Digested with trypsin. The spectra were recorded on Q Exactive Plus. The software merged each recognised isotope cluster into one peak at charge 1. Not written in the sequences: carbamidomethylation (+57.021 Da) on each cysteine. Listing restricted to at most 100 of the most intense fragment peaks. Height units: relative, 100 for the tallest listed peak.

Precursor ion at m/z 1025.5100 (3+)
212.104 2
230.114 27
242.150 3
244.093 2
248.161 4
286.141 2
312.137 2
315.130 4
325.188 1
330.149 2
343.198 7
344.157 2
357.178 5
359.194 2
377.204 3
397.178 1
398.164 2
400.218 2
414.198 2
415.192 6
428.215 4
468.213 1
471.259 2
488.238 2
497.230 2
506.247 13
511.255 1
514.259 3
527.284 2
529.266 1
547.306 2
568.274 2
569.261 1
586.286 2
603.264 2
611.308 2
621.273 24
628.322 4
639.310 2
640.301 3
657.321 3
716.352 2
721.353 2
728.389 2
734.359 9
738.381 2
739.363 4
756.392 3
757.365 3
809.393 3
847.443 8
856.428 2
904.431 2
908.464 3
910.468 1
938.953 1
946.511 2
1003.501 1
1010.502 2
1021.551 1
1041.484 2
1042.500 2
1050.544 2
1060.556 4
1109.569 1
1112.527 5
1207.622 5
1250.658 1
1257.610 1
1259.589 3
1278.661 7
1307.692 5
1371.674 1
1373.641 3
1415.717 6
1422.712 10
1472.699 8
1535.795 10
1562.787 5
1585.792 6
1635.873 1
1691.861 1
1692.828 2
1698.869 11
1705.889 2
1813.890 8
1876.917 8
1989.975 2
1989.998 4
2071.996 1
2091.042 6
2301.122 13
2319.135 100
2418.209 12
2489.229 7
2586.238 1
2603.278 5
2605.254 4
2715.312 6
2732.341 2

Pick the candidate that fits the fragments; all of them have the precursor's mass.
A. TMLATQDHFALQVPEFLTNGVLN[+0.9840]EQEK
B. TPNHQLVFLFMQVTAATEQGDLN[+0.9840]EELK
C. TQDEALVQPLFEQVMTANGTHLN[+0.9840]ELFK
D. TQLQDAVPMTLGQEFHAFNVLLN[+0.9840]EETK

Candidate D. b and y ions that find a matching peak: 0 for A, 0 for B, 3 for C and 26 for D.

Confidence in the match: 0.99
Peak identities:
- 212.104: b2-H2O
- 230.114: b2
- 242.150: int. QL
- 244.093: int. QD
- 248.161: y2
- 286.141: int. DAV
- 312.137: int. PMT-H2O
- 315.130: int. QDA
- 325.188: b3-H2O
- 330.149: int. PMT
- 343.198: b3
- 357.178: int. LQD
- 359.194: y3-H2O
- 377.204: y3
- 400.218: int. TLGQ
- 414.198: int. QDAV
- 428.215: int. LQDA
- 471.259: b4
- 488.238: y4-H2O
- 506.247: y4
- 568.274: b5-H2O
- 569.261: b5-NH3
- 586.286: b5
- 603.264: y5-H2O
- 621.273: y5
- 639.310: b6-H2O
- 640.301: b6-NH3
- 657.321: b6
- 716.352: y6-H2O
- 734.359: y6
- 738.381: b7-H2O
- 739.363: b7-NH3
- 756.392: b7
- 847.443: y7
- 938.953: y16++
- 946.511: y8
- 1060.556: y9
- 1207.622: y10
- 1278.661: y11
- 1415.717: y12
- 1562.787: y13
- 1876.917: y16
- 1989.998: y17
- 2091.042: y18
- 2301.122: y20-H2O
- 2319.135: y20
- 2418.209: y21
- 2489.229: y22
- 2586.238: y23-H2O
- 2715.312: y24-NH3
- 2732.341: y24